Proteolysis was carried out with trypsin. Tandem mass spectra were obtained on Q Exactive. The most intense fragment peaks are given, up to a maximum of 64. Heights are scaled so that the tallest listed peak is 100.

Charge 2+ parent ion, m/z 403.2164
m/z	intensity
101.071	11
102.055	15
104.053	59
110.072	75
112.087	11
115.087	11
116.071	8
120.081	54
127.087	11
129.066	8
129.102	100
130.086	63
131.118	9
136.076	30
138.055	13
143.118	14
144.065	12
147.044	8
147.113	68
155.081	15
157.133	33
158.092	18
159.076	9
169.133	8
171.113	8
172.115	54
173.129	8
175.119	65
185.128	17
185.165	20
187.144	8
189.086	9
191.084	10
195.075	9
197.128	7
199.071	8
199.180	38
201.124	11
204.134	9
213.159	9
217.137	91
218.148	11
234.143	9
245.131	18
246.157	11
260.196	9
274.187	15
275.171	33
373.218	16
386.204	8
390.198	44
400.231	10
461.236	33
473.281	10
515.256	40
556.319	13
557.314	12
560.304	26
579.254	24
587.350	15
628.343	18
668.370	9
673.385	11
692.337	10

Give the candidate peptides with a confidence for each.
1. LLDM[Oxidation]AAR: very high, 98%

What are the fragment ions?
y1 at 175.119; immonium M at 104.053; y5-CH4SO at 515.256; a2 at 199.180; y5 at 579.254; y1-NH3 at 158.092; y6-CH4SO at 628.343; y2 at 246.157; immonium R-NH3 at 112.087; y4-CH4SO at 400.231; y6 at 692.337

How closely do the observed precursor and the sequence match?
The computed m/z is 403.2155; the error is therefore +2.3 ppm.

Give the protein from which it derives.
4-hydroxy-tetrahydrodipicolinate reductase (dapB, Q7WGH5), residues 138 to 144 (shared; other genes: 1).